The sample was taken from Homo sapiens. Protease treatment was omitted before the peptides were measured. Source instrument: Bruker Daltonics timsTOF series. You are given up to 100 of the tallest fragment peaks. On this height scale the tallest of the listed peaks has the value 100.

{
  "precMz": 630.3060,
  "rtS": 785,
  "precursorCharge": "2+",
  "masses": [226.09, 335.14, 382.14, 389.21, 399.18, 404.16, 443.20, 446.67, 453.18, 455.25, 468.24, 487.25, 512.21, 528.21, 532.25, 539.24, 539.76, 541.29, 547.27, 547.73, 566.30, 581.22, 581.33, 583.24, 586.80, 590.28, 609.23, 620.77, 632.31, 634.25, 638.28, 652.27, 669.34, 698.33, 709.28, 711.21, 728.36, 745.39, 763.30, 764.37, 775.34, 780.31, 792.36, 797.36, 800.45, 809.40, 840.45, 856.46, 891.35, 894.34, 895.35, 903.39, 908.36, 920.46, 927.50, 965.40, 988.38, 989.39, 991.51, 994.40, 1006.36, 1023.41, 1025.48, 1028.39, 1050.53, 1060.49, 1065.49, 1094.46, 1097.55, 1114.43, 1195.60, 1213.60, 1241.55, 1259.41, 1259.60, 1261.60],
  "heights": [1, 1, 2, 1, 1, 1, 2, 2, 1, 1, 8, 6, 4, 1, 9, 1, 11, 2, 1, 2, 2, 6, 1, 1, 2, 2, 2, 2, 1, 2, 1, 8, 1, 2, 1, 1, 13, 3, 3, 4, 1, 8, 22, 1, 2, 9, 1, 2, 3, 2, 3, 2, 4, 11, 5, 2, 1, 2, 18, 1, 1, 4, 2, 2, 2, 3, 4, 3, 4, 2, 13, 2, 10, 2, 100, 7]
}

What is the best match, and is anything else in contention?
1. RIM[+15.9949]DPYKASY (0.99)

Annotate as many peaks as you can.
389.21 int(PYK), 468.24 y4, 487.25 b8-H2O^2, 532.25 b4, 539.76 b9^2, 728.36 y6, 764.37 a6, 775.34 b6-NH3, 792.36 b6, 856.46 b7-CH4SO, 920.46 b7, 927.50 b8-CH4SO, 991.51 b8, 1060.49 b9-H2O, 1259.60 precursor

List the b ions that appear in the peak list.
b4, b6, b7, b8 and b9.